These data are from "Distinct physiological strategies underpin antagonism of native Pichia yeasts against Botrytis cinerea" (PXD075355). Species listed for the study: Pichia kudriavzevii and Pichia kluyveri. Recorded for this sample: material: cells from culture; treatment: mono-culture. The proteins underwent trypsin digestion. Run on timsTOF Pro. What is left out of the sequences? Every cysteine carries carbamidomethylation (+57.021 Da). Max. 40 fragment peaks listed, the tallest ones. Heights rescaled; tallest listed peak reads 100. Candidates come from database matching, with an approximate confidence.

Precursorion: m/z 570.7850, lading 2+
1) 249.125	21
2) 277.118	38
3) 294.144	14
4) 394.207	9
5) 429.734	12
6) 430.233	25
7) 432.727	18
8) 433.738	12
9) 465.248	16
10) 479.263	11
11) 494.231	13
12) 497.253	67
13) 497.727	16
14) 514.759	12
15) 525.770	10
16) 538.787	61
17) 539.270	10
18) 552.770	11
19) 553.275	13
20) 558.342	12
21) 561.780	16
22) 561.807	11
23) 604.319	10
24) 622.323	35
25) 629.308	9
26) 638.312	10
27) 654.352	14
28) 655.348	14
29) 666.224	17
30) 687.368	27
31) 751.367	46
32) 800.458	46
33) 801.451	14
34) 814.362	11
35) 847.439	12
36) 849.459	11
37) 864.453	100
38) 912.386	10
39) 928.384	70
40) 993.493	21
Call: FELEKEAM[Oxidation]K [secure, 99%]
Modified residues: oxidation on M8
Mass error: +1.9 ppm
Backbone bonds with an ion: 7 of 8
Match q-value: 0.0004
Stretches of unproven order: E6-A7
Fragment matches:
- 249.13: a2
- 277.12: b2
- 294.14: y2
- 430.23: y4-CH4SO
- 432.73: y7++
- 465.25: y8-CH4SO++
- 494.23: y4
- 497.25: y8++
- 497.73: b8++
- 538.79: precursor-CH4SO++
- 561.78: precursor-H2O++
- 604.32: y5-H2O
- 622.32: y5
- 687.37: y6-CH4SO
- 751.37: y6
- 847.44: y7-NH3
- 864.45: y7
- 993.49: y8